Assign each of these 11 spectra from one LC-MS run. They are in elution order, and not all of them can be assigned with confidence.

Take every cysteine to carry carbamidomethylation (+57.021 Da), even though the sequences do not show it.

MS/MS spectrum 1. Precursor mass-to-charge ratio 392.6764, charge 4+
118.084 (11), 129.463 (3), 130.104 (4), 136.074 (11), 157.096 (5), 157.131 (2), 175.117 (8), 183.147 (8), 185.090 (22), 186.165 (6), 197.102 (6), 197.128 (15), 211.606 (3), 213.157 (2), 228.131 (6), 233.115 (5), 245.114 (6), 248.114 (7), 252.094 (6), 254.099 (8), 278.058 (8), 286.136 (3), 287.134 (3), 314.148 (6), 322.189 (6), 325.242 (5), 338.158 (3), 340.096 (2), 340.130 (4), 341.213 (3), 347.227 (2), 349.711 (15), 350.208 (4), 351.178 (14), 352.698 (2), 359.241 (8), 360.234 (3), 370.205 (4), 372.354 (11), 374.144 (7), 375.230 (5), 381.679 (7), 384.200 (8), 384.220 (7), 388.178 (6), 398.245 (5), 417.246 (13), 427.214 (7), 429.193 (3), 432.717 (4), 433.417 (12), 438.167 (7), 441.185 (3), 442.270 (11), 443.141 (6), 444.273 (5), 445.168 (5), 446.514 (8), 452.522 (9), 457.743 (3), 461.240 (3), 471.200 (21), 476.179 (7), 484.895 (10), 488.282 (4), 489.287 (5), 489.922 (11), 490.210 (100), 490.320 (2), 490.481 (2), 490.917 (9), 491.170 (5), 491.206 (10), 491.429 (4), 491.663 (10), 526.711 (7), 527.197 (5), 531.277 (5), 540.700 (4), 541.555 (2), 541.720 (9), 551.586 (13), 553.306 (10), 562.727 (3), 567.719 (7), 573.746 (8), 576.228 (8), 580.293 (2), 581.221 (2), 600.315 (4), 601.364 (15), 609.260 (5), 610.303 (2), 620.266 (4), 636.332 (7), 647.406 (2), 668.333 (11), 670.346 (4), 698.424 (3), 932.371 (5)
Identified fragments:
ion	m/z
Y immonium	136.074
b2	157.096
y1	175.117
y2-NH3	287.134
b4	351.178
parent-H2O++++	388.178
y3	417.246
y13+++	471.200
b10++	476.179
y4	488.282
y14+++	490.210
b11++	540.700
y10++	573.746
b12++	576.228
y11++	609.260
y6-H2O	670.346
Proposed peptides:
1) VGGHAAEYGAEALER with a calcium ion in place of two protons (+37.947 Da); the site is not settled - fairly high, 90%
Precursor neutral mass: 1566.676 Da

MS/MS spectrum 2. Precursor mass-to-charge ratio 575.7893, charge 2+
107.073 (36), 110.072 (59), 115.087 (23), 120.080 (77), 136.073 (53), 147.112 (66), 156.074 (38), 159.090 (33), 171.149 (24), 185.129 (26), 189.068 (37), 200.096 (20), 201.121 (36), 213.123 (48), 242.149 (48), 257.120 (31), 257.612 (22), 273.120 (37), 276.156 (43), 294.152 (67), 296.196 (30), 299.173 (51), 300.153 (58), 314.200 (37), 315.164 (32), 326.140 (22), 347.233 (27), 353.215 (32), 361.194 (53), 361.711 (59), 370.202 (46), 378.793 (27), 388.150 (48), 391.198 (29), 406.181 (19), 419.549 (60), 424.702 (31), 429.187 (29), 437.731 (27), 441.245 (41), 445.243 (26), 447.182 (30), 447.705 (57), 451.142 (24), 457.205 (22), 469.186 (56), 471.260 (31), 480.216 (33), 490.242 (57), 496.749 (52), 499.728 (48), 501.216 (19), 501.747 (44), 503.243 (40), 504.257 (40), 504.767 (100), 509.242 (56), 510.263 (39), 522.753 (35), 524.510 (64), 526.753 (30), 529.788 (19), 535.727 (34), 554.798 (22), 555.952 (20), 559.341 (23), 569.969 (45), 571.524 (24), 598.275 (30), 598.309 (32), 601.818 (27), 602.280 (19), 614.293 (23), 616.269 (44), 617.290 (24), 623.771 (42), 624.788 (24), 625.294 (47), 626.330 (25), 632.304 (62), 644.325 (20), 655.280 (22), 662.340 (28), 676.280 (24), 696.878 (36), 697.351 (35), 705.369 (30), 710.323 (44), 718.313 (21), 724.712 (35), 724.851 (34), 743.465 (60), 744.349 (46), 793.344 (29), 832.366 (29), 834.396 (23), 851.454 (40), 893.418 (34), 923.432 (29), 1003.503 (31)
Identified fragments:
ion	m/z
Y immonium	136.073
y1	147.112
y2	276.156
b3	299.173
b4	370.202
y7++	391.198
b5	441.245
y4	490.242
y10-NH3++	510.263
y6	710.323
y8-H2O	834.396
y9	923.432
Proposed peptides:
1) [Carbamyl]-ALAAAGYDVEK - very low, 30%
2) something else - medium, 70%
Precursor neutral mass: 1149.564 Da

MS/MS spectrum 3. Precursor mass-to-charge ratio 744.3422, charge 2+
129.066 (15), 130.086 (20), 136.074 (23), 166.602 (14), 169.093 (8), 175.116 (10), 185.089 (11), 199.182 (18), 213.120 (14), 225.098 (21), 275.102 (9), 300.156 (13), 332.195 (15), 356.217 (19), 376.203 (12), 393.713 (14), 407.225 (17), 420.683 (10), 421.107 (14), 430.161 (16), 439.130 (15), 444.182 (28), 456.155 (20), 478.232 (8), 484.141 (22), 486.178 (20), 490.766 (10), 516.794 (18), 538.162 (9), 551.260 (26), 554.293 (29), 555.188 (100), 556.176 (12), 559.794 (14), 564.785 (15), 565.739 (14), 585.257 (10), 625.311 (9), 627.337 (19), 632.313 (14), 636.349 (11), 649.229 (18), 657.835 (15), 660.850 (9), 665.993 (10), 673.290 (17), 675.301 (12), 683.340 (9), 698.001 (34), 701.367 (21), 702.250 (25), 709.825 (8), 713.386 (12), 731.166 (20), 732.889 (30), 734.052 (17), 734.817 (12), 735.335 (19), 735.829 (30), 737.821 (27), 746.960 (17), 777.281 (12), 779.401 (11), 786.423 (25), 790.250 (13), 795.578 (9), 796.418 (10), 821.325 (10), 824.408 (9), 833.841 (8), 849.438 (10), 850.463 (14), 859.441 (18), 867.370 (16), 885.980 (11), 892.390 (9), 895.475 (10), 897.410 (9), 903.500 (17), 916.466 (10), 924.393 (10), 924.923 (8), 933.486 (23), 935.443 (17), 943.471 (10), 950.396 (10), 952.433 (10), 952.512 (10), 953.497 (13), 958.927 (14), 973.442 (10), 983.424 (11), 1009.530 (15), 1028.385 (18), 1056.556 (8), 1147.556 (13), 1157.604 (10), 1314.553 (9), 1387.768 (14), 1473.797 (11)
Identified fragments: nothing assigned
Proposed peptides: unassigned
Precursor neutral mass: 1486.670 Da

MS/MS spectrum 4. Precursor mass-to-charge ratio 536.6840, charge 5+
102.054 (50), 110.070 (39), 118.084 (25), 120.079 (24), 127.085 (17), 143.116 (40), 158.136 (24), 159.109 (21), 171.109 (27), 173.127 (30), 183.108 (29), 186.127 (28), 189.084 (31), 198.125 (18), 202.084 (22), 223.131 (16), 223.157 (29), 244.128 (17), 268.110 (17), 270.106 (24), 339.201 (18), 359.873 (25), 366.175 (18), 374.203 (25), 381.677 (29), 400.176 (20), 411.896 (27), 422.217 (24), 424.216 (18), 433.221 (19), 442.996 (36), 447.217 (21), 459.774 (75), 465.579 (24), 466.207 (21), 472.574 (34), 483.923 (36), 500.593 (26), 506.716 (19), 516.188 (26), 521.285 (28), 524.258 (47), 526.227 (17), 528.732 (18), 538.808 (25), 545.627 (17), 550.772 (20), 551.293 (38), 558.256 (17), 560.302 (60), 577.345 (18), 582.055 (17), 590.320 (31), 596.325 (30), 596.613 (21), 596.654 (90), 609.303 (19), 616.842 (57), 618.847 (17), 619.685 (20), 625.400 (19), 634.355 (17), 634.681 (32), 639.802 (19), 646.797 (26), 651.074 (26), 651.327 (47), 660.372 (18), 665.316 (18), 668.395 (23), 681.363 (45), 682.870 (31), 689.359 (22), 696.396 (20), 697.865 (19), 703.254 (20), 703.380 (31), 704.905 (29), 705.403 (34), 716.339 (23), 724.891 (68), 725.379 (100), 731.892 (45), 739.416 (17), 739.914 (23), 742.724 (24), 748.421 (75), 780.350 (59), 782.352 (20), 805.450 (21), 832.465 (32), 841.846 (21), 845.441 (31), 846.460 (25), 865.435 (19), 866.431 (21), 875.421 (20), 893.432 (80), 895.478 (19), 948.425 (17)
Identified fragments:
ion	m/z
E immonium	102.054
H immonium	110.070
a2	143.116
b2	171.109
int LPGA	339.201
int VEH	366.175
b7-H2O++	381.677
b8++	447.217
y13+++	521.285
b10++	524.258
b11-H2O++	550.772
y9-H2O++	551.293
y9++	560.302
y16+++	596.325
y10++	616.842
b6	665.316
y11++	681.363
y12++	724.891
b7	780.350
y15++	845.441
a8	865.435
a8 isotope	866.431
b8-H2O	875.421
b8	893.432
Proposed peptides:
1) AVEHLDDLPGALSELSDLHAHK[Carbamyl]LR - very low, 35%
2) something else - medium, 65%
Precursor neutral mass: 2678.384 Da

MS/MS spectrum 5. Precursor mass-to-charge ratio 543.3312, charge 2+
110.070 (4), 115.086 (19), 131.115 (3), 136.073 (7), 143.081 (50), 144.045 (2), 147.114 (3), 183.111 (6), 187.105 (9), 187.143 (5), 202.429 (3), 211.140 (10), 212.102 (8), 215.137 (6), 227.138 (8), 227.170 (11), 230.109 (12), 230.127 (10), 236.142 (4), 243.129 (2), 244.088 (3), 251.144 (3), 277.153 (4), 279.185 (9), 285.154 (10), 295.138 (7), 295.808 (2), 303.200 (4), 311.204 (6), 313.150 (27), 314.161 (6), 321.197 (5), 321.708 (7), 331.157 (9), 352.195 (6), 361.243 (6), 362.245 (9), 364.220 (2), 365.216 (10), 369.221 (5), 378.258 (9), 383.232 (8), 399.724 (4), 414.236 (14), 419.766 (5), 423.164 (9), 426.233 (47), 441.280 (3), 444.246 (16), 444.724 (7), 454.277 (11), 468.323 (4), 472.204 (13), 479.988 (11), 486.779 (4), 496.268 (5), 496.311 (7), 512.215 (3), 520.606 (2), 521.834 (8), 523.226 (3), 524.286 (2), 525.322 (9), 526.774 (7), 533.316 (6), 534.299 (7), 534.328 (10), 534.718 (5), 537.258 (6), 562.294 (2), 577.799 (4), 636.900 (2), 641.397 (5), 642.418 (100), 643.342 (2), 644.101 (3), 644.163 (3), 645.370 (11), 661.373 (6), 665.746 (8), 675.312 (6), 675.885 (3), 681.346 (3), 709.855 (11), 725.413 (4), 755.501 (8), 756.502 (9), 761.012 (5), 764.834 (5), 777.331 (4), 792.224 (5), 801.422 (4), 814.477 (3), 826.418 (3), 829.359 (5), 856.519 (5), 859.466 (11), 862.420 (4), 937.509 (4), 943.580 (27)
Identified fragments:
ion	m/z
a1	115.086
b1	143.081
y1	147.114
int TL-CO	187.143
b2-H2O	212.102
int TL	215.137
b2	230.109
b3-H2O	313.150
y6++	321.708
b3	331.157
y3	361.243
y7++	378.258
y8-H2O++	419.766
b4-H2O	426.233
b4	444.246
int PAITL	496.311
parent-H2O++	534.328
y6	642.418
b7	725.413
y7	755.501
y9	943.580
Proposed peptides:
1) [Carbamyl]-VSTLPAITLK - fairly high, 90%
Bond coverage: 6 of 9
Precursor neutral mass: 1084.648 Da

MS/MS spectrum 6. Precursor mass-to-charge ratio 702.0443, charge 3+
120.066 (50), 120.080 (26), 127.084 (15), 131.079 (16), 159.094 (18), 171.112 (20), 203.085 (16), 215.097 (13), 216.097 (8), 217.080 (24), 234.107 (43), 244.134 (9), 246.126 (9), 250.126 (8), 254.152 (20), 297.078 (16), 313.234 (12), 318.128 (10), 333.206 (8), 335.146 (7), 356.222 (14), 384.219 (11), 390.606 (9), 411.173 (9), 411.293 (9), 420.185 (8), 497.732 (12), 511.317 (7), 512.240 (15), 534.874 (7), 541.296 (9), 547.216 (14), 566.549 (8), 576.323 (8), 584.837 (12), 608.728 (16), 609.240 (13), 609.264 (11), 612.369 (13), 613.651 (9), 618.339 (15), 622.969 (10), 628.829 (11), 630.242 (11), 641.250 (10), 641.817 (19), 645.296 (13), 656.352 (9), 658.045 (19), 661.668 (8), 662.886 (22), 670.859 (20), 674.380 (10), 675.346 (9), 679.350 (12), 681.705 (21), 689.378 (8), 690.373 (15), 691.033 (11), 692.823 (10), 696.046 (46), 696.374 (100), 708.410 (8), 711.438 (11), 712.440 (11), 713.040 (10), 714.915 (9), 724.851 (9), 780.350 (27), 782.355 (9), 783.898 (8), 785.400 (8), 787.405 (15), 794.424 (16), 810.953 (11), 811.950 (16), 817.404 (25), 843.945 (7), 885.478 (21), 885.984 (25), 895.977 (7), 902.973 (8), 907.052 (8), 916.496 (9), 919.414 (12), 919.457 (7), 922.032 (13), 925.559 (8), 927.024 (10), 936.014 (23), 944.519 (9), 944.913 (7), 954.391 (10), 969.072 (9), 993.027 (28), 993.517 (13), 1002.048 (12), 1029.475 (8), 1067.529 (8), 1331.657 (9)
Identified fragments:
ion	m/z
y1	120.066
F immonium	120.080
W immonium	159.094
y2-H2O	216.097
y2-NH3	217.080
y2	234.107
y3-NH3	318.128
b7++	356.222
int VVIV	411.293
int GFTN	420.185
b11-NH3++	576.323
b11++	584.837
y6-NH3	609.240
b6	612.369
b12++	662.886
parent-H2O+++	696.046
parent-NH3+++	696.374
b7	711.438
y8	780.350
y15-H2O++	794.424
b16++	811.950
y16-H2O++	843.945
b17++	885.478
b17++ isotope	885.984
y9-NH3	919.414
b9	925.559
b18++	936.014
b19++	993.027
Proposed peptides:
1) KGDVVIVLTGWRPGSGFTNT - fairly high, 90%
Bond coverage: 9 of 19
Precursor neutral mass: 2103.111 Da

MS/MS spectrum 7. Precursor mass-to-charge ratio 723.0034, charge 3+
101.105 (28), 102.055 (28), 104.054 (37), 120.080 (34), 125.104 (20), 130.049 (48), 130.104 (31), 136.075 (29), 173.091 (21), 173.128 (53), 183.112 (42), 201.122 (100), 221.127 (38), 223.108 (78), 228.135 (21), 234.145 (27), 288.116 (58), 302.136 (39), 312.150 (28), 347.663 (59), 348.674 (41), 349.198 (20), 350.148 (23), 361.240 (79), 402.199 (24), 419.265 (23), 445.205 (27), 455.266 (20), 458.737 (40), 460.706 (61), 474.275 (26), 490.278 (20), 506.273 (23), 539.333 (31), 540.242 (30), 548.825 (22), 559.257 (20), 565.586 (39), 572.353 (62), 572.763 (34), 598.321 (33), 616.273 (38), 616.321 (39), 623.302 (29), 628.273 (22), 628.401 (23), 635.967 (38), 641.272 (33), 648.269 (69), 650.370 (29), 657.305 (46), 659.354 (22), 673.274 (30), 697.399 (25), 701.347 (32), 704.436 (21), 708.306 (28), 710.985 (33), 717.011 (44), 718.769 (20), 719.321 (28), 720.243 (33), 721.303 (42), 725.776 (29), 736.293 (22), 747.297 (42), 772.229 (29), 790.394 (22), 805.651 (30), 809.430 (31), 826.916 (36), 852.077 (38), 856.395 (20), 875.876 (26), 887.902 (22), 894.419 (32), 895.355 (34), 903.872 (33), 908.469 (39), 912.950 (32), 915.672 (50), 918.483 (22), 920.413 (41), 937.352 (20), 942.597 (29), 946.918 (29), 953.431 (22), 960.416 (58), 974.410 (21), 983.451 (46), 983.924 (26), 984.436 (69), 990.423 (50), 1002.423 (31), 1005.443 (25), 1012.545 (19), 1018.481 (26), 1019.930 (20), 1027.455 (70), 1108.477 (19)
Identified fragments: nothing assigned
Proposed peptides: unassigned
Precursor neutral mass: 2165.988 Da

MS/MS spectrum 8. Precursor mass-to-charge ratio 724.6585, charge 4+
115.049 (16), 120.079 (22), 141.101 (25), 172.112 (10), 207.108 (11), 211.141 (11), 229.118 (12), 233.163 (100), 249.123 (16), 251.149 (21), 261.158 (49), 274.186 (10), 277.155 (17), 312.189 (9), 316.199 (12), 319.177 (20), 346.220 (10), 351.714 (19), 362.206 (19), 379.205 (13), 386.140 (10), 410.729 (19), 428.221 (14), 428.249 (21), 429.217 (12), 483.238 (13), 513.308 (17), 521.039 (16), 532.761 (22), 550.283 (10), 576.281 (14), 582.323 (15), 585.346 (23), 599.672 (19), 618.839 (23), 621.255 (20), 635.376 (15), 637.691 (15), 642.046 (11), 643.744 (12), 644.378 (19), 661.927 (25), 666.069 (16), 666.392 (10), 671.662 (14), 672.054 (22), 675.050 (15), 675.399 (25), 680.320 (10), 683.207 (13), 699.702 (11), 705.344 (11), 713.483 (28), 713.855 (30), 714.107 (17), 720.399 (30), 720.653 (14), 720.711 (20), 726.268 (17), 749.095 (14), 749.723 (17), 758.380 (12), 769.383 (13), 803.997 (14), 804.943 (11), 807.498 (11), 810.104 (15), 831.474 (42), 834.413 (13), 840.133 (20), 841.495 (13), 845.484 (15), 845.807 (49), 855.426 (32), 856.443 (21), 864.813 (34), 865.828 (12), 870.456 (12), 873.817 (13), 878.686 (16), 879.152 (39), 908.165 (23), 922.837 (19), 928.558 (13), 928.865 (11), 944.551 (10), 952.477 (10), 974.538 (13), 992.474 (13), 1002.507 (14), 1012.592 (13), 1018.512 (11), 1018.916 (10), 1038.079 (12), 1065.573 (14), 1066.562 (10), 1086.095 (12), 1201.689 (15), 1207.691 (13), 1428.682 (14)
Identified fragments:
ion	m/z
F immonium	120.079
a2	233.163
b2	261.158
int TPL	312.189
y3	319.177
b3	362.206
int LHQ	379.205
y7++	428.221
y10++	618.839
b11-H2O++	644.378
parent-NH3++++	720.399
parent-NH3++++ isotope	720.653
y6	758.380
y21+++	845.484
y7	855.426
y22+++	879.152
b17-NH3++	1012.592
y9	1065.573
b20++	1207.691
Proposed peptides:
1) IFTPLLHQIELEKPK[Carbamyl]PIPYIYGSR - very low, 35%
2) something else - medium, 65%
Precursor neutral mass: 2894.605 Da

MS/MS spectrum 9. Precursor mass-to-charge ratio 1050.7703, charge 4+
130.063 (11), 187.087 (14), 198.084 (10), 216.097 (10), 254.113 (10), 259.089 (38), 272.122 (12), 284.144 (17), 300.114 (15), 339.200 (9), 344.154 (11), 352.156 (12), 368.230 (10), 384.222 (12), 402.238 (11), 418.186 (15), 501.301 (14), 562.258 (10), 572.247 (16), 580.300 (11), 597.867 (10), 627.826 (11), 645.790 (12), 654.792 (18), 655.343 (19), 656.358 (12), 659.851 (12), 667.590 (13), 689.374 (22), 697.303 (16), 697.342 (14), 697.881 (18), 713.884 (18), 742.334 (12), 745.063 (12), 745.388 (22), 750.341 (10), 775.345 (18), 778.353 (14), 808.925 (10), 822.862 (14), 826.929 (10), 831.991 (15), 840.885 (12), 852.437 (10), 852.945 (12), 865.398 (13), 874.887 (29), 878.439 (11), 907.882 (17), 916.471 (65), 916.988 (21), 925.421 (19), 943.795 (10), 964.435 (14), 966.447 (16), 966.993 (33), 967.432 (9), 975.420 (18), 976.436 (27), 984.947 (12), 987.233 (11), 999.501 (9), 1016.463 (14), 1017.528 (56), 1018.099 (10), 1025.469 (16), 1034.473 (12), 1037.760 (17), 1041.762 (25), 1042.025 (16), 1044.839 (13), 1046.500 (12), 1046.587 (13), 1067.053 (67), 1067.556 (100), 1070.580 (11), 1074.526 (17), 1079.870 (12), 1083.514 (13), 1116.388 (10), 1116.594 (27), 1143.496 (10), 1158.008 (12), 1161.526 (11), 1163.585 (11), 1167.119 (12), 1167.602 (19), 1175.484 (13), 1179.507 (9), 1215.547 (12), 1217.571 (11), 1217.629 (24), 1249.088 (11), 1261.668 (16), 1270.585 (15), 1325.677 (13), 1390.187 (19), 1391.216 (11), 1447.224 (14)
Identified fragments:
ion	m/z
int AAE-H2O	254.113
b2	259.089
int AAE	272.122
int SQQ	344.154
b10-NH3++	645.790
b12++	775.345
b6	778.353
y15++	808.925
y16++	852.437
y16++ isotope	852.945
b14-NH3++	874.887
y17++	916.471
b15-NH3++	925.421
b7	964.435
y18++	966.993
b16-H2O++	975.420
y19++	1017.528
b17-NH3++	1025.469
y20++	1067.053
y20++ isotope	1067.556
b18++	1083.514
y21++	1116.594
b9-H2O	1161.526
y22++	1167.119
b9	1179.507
y23++	1217.629
y25++	1325.677
y26++	1390.187
Proposed peptides:
1) EELDKYWSQQIEESTTVVTTQSAEVGAAETTLTELRR picked at isotope +1 - medium, 75%
2) EELDKYWSQQ[Deamidated]IEESTTVVTTQSAEVGAAETTLTELRR - very low, 10%
3) something else - very low, 15%
Precursor neutral mass: 4199.052 Da (M+1 peak)

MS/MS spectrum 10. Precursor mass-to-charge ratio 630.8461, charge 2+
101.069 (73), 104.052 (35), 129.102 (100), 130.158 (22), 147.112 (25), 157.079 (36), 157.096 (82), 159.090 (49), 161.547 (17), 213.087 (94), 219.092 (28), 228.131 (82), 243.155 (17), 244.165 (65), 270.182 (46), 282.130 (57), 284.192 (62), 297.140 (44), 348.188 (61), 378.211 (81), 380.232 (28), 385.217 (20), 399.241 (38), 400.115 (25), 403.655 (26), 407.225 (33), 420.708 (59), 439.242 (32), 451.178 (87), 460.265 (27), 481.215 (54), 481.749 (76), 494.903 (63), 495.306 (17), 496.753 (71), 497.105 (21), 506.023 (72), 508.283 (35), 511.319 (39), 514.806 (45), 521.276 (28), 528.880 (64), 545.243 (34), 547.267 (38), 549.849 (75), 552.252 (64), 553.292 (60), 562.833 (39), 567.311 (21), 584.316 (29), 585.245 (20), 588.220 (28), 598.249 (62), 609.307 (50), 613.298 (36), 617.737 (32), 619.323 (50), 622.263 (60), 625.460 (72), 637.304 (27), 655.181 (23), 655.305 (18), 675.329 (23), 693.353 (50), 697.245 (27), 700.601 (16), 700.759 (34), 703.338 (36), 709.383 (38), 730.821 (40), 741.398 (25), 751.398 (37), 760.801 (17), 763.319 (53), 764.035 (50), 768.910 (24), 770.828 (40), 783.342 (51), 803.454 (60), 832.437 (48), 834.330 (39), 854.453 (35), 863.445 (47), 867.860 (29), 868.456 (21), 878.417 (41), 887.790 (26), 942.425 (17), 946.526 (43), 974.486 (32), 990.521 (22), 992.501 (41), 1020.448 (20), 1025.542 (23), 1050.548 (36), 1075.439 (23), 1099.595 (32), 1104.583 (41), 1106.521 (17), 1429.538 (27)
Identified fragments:
ion	m/z
Q immonium	101.069
a1	129.102
y1	147.112
b1	157.096
y2	244.165
b2	270.182
b3-H2O	380.232
y3	407.225
b4	511.319
b7	854.453
y7	863.445
y8-NH3	974.486
y9	1104.583
Proposed peptides:
1) [Carbamyl]-IIQLLDDYPK - low, 40%
2) something else - low, 60%
Precursor neutral mass: 1259.678 Da

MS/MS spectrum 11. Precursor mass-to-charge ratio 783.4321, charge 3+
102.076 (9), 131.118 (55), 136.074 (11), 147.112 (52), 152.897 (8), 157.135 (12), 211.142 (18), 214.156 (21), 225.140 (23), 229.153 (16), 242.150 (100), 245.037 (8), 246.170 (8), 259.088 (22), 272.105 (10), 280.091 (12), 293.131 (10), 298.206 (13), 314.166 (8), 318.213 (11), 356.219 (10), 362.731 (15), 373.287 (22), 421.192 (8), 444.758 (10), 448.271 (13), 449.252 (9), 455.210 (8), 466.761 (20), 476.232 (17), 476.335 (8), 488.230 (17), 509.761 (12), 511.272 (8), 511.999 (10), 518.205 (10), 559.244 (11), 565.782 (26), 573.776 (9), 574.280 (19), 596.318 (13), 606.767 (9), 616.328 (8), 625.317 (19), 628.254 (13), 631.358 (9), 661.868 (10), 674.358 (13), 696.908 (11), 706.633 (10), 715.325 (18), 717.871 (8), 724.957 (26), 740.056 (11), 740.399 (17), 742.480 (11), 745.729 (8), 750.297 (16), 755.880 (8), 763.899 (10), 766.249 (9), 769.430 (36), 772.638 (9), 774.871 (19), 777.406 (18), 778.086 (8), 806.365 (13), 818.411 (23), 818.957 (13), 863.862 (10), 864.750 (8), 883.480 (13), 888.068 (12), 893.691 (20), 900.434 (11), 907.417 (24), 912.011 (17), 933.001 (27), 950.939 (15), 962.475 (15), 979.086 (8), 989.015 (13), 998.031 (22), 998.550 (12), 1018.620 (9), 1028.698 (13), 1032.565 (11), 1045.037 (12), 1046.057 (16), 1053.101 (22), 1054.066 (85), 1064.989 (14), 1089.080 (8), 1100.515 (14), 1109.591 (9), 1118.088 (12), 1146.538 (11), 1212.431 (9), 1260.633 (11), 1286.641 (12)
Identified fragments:
ion	m/z
y1	147.112
a2	214.156
b2	242.150
y2	318.213
int ELL	356.219
y3	449.252
y4	596.318
y11++	696.908
y18+++	745.729
b13++	763.899
y15++	933.001
y16-NH3++	989.015
y17++	1054.066
y18-NH3++	1109.591
y18++	1118.088
Proposed peptides:
1) LQLETEIEALKEELLFMK[Carbamyl]K - medium, 80%
2) LQLETEIEALKEELLFMKK[Carbamyl] - very low, 5%
Precursor neutral mass: 2347.274 Da

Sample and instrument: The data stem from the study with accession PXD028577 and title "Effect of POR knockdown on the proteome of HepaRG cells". Derived from Homo sapiens. Sample conditions: strain: HepaRG; material: differentiated HepaRG cells. The proteins were cleaved with trypsin. These spectra were measured on 6550 iFunnel Q-TOF LC/MS.